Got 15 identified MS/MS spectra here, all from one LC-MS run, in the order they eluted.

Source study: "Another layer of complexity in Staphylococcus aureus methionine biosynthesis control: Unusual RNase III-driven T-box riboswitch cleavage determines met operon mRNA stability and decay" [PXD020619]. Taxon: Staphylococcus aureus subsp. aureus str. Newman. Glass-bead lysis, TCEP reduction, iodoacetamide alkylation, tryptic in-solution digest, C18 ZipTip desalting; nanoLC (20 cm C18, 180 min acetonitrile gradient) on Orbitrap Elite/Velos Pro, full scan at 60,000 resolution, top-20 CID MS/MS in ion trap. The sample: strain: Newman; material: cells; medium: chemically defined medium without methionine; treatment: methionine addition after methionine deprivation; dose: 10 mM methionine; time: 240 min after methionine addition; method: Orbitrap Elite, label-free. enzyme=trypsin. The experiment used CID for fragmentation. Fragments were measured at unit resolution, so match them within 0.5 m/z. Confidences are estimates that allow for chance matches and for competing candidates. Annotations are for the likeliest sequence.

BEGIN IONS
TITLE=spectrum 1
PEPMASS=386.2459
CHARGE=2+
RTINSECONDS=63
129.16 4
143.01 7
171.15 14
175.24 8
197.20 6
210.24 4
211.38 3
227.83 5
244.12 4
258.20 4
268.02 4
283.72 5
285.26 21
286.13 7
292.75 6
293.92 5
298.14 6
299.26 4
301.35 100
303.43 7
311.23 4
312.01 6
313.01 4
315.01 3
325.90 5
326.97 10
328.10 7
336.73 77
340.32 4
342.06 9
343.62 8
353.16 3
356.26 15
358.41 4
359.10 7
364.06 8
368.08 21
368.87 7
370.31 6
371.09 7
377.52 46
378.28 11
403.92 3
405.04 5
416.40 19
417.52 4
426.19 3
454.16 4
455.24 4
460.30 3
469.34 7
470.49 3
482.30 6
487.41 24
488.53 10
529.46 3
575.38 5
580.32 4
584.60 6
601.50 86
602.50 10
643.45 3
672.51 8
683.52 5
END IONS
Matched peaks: y1 at 175.24, y2 at 303.43, y3 at 416.40, y4 at 487.41, y5 at 601.50, y5++ at 301.35, y6 at 672.51, y6++ at 336.73, b2 at 171.15, b3 at 285.26, b4 at 356.26, b5 at 469.34, precursor-H2O++ at 377.52, y3 isotope at 417.52, y4 isotope at 488.53, y5 isotope at 602.50
Suggested sequence: VANAIKR - 99%
Bonds covered: 6 of 6
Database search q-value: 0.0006
Source protein: Hit-family protein involved in cell-cycle regulation (NWMN_1729, A0A0H3K8Y9)
Residues the ladder does not order: none

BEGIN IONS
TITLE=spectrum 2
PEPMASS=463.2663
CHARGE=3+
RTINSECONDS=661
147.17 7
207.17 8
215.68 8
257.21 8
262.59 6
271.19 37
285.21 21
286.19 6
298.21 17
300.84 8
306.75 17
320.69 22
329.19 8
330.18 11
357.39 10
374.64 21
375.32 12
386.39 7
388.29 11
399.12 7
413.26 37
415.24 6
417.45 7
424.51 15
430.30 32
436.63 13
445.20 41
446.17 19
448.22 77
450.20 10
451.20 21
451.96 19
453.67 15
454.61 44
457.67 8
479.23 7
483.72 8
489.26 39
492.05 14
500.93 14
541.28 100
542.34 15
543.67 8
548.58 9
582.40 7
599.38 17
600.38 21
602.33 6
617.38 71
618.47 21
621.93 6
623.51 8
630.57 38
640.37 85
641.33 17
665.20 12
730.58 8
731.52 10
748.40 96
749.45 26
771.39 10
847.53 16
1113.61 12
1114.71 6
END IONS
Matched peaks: y1 at 147.17, y3 at 388.29, y4 at 489.26, y5 at 617.38, y6 at 748.40, y6++ at 374.64, y7 at 847.53, y7++ at 424.51, b2 at 285.21, b3 at 413.26, b4 at 541.28, b4++ at 271.19, b5 at 640.37, b5++ at 320.69, b6 at 771.39, b6++ at 386.39, b7++ at 450.20, b8++ at 500.93, b9 at 1113.61, y5-H2O at 599.38, y5-NH3 at 600.38, y7-H2O++ at 415.24, y8-H2O++ at 479.23, a2 or y2-H2O at 257.21, b4 isotope at 542.34, y5 isotope at 618.47, b5 isotope at 641.33, y6 isotope at 749.45, b9 isotope at 1114.71
Suggested sequence: RQQQVMQTLKK - 99%
Bonds covered: 9 of 10
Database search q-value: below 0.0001
Source protein: Regulatory protein MsrR (msrR, Q931S1)
Residues the ladder does not order: R1-Q2

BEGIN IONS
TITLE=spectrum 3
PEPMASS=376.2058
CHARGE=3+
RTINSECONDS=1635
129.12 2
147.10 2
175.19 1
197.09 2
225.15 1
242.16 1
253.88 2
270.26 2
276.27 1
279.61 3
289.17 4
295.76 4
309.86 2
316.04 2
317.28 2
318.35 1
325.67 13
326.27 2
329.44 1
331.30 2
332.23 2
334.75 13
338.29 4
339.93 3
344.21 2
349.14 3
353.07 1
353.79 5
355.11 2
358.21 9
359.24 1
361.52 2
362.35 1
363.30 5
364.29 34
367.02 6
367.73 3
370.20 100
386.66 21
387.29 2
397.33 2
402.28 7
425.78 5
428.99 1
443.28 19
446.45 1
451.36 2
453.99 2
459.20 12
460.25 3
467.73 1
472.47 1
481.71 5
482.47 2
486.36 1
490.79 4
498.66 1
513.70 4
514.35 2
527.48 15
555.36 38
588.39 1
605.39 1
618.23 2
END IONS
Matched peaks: y1 at 147.10, y6++ at 358.21, y7++ at 386.66, y8++ at 443.28, b3 at 355.11, precursor-H2O+++ at 370.20
Suggested sequence: QLLGGTC(+57.02)LHK - 99%
Bonds covered: 4 of 9
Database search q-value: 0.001
Source protein: Dihydrolipoyl dehydrogenase (lpdA, A0A0H3K8R2)
Residues the ladder does not order: Q1-L2, G5-H9

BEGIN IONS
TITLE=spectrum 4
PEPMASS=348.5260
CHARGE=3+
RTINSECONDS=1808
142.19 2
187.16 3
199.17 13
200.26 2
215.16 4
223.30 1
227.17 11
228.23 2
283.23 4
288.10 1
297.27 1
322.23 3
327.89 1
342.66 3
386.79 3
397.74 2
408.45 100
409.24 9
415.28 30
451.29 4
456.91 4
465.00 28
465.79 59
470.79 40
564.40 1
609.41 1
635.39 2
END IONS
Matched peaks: y2 at 322.23, y3 at 451.29, y4 at 564.40, y5 at 635.39, y6++ at 386.79, y7++ at 415.28, y8++ at 465.79, b2 at 215.16, y8-H2O++ at 456.91, a2 at 187.16, precursor-H2O+++ at 342.66
Suggested sequence: LTGHAIEFR - 99%
Bonds covered: 7 of 8
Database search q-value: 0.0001
Residues the ladder does not order: F8-R9

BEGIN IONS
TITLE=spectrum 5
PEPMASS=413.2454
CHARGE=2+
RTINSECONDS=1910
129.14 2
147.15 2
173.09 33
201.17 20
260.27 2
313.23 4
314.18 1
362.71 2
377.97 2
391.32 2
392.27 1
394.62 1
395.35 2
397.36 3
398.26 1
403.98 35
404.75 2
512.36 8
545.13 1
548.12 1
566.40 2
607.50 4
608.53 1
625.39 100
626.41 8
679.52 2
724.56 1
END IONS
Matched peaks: y1 at 147.15, y2 at 260.27, y3 at 397.36, y4 at 512.36, y5 at 625.39, y5++ at 313.23, y6++ at 362.71, b2 at 201.17, b5 at 566.40, b6 at 679.52, y5-H2O at 607.50, a2 at 173.09, precursor-H2O++ at 403.98, y5-H2O isotope at 608.53, y5 isotope at 626.41
Suggested sequence: TVLDHLK - 99%
Bonds covered: 6 of 6
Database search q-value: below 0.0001
Source protein: Phosphopentomutase (deoB, A6QDC3)
Residues the ladder does not order: none

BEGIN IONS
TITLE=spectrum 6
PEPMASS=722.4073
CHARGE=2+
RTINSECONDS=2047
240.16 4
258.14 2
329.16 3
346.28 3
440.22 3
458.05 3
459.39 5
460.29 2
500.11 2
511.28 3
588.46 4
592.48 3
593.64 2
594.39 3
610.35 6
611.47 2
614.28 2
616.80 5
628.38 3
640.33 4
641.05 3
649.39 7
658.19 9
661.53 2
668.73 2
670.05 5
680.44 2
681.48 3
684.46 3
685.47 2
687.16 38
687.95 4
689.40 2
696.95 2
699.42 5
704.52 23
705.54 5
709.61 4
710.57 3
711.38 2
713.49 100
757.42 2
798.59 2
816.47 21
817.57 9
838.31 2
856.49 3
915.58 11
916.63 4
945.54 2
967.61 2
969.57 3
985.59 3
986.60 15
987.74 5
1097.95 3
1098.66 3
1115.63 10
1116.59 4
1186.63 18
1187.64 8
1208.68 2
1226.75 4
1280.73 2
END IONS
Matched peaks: y3 at 346.28, y4 at 459.39, y5 at 588.46, y7 at 816.47, y8 at 915.58, y9 at 986.60, y10 at 1115.63, y11 at 1186.63, y12++ at 658.19, b2 at 258.14, b3 at 329.16, b6 at 628.38, b8 at 856.49, b9 at 985.59, b11 at 1226.75, y9-NH3 at 969.57, b2-H2O at 240.16, b4-H2O at 440.22, b5-H2O at 511.28, b6-H2O at 610.35, b9-H2O at 967.61, b11-H2O at 1208.68, b12-NH3 at 1280.73, precursor-H2O++ at 713.49, b6-H2O isotope at 611.47, y7 isotope at 817.57, y8 isotope at 916.63, y9 isotope at 987.74, y10 isotope at 1116.59, y11 isotope at 1187.64
Suggested sequence: EKAEAVVEEIKAK - 99%
Bonds covered: 10 of 12
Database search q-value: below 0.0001
Source protein: 3-oxoacyl-[acyl-carrier-protein] reductase FabG (fabG, P0A0H9)
Residues the ladder does not order: V7-E8, A12-K13

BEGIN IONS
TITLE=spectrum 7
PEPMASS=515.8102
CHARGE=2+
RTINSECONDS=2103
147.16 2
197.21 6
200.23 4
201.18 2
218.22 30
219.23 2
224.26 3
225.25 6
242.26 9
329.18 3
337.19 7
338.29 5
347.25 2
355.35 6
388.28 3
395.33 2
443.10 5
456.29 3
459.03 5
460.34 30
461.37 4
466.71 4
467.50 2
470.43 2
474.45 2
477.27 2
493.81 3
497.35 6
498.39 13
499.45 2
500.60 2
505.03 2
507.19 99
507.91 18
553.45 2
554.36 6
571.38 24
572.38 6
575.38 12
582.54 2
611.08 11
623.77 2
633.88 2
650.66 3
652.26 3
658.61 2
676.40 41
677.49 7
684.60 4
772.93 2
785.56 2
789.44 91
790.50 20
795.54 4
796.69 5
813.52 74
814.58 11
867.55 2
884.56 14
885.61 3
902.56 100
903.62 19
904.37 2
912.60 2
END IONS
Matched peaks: y1 at 147.16, y2 at 218.22, y3 at 347.25, y4 at 460.34, y5 at 575.38, y6 at 676.40, y7 at 789.44, y8 at 902.56, b2 at 242.26, b3 at 355.35, b4 at 456.29, b5 at 571.38, b6 at 684.60, b7 at 813.52, b8 at 884.56, y2-H2O at 200.23, y3-H2O at 329.18, b2-H2O at 224.26, b2-NH3 at 225.25, b5-H2O at 553.45, b5-NH3 at 554.36, b7-H2O at 795.54, b8-NH3 at 867.55, precursor-H2O++ at 507.19, y4 isotope at 461.37, b5 isotope at 572.38, y6 isotope at 677.49, y7 isotope at 790.50, b7 isotope at 814.58, y8 isotope at 903.62
Suggested sequence: KLITDIEAK - 99%
Bonds covered: 8 of 8
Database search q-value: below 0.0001
Source protein: ATP synthase gamma chain (atpG, A6QIU8)
Residues the ladder does not order: none

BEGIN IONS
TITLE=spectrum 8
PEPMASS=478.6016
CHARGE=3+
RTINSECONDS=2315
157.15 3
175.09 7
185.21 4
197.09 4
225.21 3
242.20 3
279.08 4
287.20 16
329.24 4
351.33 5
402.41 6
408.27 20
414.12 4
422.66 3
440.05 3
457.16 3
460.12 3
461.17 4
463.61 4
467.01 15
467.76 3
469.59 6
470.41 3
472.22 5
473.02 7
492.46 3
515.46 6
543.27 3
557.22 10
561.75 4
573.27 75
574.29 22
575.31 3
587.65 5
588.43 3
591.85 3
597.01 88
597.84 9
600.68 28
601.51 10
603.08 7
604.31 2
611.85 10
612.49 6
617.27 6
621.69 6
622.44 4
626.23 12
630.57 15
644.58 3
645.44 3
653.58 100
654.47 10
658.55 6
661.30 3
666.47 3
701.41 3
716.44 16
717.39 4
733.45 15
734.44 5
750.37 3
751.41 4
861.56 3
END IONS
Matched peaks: y1 at 175.09, y4 at 573.27, y4++ at 287.20, y5 at 701.41, y5++ at 351.33, y8++ at 515.46, y9++ at 597.01, y10++ at 653.58, b2 at 242.20, b6 at 733.45, b7 at 861.56, b10++ at 630.57, b6-NH3 at 716.44, y4 isotope at 574.29, b6-NH3 isotope at 717.39, b6 isotope at 734.44
Suggested sequence: KIYTNLKPWDR - 99%
Bonds covered: 6 of 10
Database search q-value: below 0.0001
Source protein: Acetyl-coenzyme A carboxylase carboxyl transferase subunit alpha (accA, A6QHN4)
Residues the ladder does not order: T4-L6, P8-D10

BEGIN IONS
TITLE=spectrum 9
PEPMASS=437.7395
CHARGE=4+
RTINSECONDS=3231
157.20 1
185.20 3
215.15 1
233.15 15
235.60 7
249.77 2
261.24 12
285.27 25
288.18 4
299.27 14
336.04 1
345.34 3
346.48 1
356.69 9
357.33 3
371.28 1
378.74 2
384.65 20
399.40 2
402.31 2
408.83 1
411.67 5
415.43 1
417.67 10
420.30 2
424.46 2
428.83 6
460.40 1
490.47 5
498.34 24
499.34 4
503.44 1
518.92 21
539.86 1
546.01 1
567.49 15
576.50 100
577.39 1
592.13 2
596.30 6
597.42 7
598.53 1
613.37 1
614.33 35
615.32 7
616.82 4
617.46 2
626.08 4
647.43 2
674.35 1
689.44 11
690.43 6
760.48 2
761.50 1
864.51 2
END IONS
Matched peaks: y2 at 288.18, y8++ at 490.47, y9++ at 518.92, y10++ at 576.50, y10+++ at 384.65, y11++ at 626.08, y11+++ at 417.67, b4 at 498.34, b5 at 597.42, b5++ at 299.27, b6++ at 356.69, y10-H2O++ at 567.49, y11-H2O++ at 616.82, b4 isotope at 499.34, b5 isotope at 598.53
Suggested sequence: IREVVDGYKVEGDLR - 99%
Bonds covered: 5 of 14
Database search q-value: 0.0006
Source protein: Small ribosomal subunit protein uS13 (rpsM, A6QJ68)
Residues the ladder does not order: I1-V4, Y8-D13, L14-R15

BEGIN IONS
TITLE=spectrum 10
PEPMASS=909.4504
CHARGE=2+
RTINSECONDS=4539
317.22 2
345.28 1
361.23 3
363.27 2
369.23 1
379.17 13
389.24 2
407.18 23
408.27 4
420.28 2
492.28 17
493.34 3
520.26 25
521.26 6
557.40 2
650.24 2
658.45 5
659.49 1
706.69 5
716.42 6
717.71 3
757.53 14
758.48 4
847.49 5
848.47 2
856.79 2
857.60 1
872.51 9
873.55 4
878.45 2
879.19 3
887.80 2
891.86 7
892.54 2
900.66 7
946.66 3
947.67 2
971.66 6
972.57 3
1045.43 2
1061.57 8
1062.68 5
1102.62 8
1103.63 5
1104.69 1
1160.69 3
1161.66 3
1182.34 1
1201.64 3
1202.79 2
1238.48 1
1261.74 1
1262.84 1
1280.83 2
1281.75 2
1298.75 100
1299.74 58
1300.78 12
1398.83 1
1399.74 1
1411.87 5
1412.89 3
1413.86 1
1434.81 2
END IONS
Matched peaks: y4 at 420.28, y5 at 557.40, y6 at 658.45, y7 at 757.53, y8 at 872.51, y9 at 971.66, y10 at 1102.62, y11 at 1201.64, y12 at 1298.75, y13 at 1411.87, y13++ at 706.69, b4 at 407.18, b5 at 520.26, b7 at 716.42, b8 at 847.49, b9 at 946.66, b10 at 1061.57, b11 at 1160.69, b12 at 1261.74, y12-H2O at 1280.83, b4-H2O at 389.24, a4 at 379.17, a5 at 492.28, precursor-H2O++ at 900.66, b4 isotope at 408.27, b5 isotope at 521.26, y6 isotope at 659.49, y7 isotope at 758.48, b8 isotope at 848.47, y8 isotope at 873.55, b9 isotope at 947.67, y9 isotope at 972.57, b10 isotope at 1062.68, y10 isotope at 1103.63, b11 isotope at 1161.66, y11 isotope at 1202.79, b12 isotope at 1262.84, y12 isotope at 1299.74, y13 isotope at 1412.89
Suggested sequence: (-17.03)-QGTHLPVMVDVTHSTGR - 99%
Bonds covered: 10 of 16
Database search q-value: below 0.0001
Source protein: DAHP synthetase-chorismate mutase (NWMN_1630, A0A0H3K927)
Residues the ladder does not order: Q1-H4, S14-R17

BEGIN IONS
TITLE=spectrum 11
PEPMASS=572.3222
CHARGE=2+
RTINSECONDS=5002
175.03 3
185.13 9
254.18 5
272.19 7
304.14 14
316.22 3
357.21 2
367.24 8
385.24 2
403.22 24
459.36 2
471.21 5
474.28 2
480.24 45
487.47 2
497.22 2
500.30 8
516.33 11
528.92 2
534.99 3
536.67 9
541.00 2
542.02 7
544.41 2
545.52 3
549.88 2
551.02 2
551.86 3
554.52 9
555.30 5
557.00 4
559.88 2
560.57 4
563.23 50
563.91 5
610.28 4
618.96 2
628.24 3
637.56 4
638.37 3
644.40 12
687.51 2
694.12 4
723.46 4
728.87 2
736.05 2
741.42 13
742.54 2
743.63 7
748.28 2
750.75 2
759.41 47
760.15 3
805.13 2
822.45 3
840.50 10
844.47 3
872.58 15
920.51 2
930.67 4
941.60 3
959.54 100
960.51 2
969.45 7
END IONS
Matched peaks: y2 at 304.14, y3 at 403.22, y4 at 516.33, y5 at 644.40, y6 at 759.41, y7 at 872.58, y8 at 959.54, y8++ at 480.24, y9++ at 536.67, b2 at 185.13, b3 at 272.19, b5 at 500.30, b7 at 741.42, b8 at 840.50, b9 at 969.45, b3-H2O at 254.18, b4-H2O at 367.24, b6-H2O at 610.28, b7-H2O at 723.46, b8-H2O at 822.45, a4 at 357.21, precursor-H2O++ at 563.23, b7 isotope at 742.54, y8 isotope at 960.51
Suggested sequence: AISLDQIVER - 99%
Bonds covered: 9 of 9
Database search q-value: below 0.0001
Source protein: DNA-directed DNA polymerase (dnaX, A0A0H3K6D2)
Residues the ladder does not order: none

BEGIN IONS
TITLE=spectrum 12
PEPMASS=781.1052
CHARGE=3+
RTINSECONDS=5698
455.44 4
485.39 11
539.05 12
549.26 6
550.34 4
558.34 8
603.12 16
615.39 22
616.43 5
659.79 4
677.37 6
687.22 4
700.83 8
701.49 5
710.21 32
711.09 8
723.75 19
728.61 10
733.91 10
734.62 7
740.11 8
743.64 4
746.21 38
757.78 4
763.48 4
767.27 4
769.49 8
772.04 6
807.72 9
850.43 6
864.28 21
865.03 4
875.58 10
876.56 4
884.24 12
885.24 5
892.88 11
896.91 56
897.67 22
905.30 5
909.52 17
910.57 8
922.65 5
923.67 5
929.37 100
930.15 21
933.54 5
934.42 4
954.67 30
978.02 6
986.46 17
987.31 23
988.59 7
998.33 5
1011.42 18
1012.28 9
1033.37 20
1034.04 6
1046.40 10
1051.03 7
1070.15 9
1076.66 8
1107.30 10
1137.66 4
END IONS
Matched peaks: y6 at 558.34, y7 at 615.39, y8 at 728.61, y9 at 875.58, y10 at 988.59, y18++ at 929.37, y19++ at 986.46, y21++ at 1107.30, b5 at 485.39, b14++ at 733.91, b15++ at 807.72, b15+++ at 539.05, b16++ at 864.28, b17++ at 892.88, y7 isotope at 616.43, y9 isotope at 876.56
Suggested sequence: AGIKDPNRPIGSFLFLGPTGVGK - 90%
Bonds covered: 8 of 22
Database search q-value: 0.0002
Source protein: Chaperone protein ClpB (clpB, Q99VB5)
Residues the ladder does not order: A1-G2, I3-K4, P6-F13, P18-K23

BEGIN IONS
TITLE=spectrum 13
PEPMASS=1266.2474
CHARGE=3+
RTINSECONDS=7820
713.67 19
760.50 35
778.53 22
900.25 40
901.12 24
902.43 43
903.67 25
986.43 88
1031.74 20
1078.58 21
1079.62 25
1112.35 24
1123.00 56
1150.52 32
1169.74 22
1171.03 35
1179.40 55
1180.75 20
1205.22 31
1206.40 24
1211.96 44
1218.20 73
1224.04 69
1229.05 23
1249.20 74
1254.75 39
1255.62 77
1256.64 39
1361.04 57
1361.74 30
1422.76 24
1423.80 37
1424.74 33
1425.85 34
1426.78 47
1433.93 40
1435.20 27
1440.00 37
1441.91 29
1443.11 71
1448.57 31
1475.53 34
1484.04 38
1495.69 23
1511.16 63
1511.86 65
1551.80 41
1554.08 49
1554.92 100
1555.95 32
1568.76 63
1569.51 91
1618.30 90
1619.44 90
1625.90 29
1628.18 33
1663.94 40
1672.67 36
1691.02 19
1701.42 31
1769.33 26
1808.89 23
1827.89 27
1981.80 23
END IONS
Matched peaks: y7 at 760.50, y9 at 902.43, y10 at 1031.74, y12 at 1255.62, y14 at 1425.85, y14++ at 713.67, y15 at 1554.92, y17++ at 900.25, y19++ at 986.43, y22++ at 1123.00, y23++ at 1179.40, y24++ at 1229.05, y26++ at 1361.04, y28++ at 1511.16, y31+++ at 1112.35, b26++ at 1448.57, b27++ at 1484.04, b12-H2O at 1422.76, b16-H2O at 1808.89, y12 isotope at 1256.64, y15 isotope at 1555.95
Suggested sequence: EGYNVVDHYTYVLASDGDLMEGISHEAASFAGHNK - 90%
Bonds covered: 15 of 34
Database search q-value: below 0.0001
Source protein: Transketolase (tkt, P66962)
Residues the ladder does not order: E1-N4, V5-D7, H8-Y9, T10-Y11, A14-D16, G17-D18, L19-M20, G22-I23, S24-H25, S29-K35

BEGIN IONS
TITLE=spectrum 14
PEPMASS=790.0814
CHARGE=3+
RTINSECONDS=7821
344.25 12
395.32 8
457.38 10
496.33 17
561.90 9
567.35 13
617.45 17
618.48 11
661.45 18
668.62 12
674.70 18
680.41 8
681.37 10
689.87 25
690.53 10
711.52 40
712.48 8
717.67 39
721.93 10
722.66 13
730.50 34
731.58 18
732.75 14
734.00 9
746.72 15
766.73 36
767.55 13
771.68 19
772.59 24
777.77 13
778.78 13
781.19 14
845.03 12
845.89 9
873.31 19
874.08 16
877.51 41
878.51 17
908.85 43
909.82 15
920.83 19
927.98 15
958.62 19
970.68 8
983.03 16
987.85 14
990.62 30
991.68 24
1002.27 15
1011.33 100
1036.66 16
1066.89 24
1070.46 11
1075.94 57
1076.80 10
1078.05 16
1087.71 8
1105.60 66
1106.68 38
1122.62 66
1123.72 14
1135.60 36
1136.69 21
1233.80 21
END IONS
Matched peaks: y3 at 395.32, y4 at 496.33, y5 at 567.35, y6 at 730.50, y7 at 877.51, y8 at 990.62, y9 at 1105.60, y10 at 1233.80, y10++ at 617.45, y14++ at 845.03, y15++ at 908.85, y17++ at 1011.33, y18++ at 1075.94, y18+++ at 717.67, y19+++ at 766.73, b6 at 680.41, b9 at 1036.66, b10 at 1135.60, b12++ at 689.87, b13++ at 746.72, b17++ at 987.85, y6 isotope at 731.58, y7 isotope at 878.51, y9 isotope at 1106.68, b10 isotope at 1136.69
Suggested sequence: AFEGFKVEQVKDLFYATFTK - 99%
Bonds covered: 14 of 19
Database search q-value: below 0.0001
Source protein: 2,3-bisphosphoglycerate-independent phosphoglycerate mutase (gpmI, P64269)
Residues the ladder does not order: G4-F5, V7-Q9, F18-K20

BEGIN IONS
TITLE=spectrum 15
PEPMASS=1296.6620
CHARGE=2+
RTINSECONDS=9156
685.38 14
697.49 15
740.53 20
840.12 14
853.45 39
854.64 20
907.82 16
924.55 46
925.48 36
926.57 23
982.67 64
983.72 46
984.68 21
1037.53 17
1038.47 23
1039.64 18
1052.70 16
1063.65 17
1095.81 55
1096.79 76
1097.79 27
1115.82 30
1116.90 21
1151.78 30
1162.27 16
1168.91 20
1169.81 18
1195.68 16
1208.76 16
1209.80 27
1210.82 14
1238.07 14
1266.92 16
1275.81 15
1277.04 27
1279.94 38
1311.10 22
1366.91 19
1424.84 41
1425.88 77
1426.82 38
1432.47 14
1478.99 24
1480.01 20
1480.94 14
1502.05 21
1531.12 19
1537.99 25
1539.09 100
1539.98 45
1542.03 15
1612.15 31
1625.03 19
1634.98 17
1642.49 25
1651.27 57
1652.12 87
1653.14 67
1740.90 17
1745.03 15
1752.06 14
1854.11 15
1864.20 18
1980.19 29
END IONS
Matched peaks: y7 at 853.45, y8 at 982.67, y9 at 1095.81, y10 at 1208.76, y12 at 1424.84, y13 at 1537.99, y14 at 1651.27, y16 at 1864.20, b11 at 1168.91, b17 at 1854.11, b9-H2O at 924.55, b10-H2O at 1037.53, b10-NH3 at 1038.47, b13-H2O at 1366.91, y7 isotope at 854.64, y8 isotope at 983.72, b10-NH3 isotope at 1039.64, b11 isotope at 1169.81
Suggested sequence: EIADNADNVLLDTIIENGFFIQK - 90%
Bonds covered: 9 of 22
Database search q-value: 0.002
Source protein: Staphylococcal accessory gene regulator protein C (agrC, A0A0H3K9P2)
Residues the ladder does not order: E1-D7, N8-V9, D12-T13, G18-K23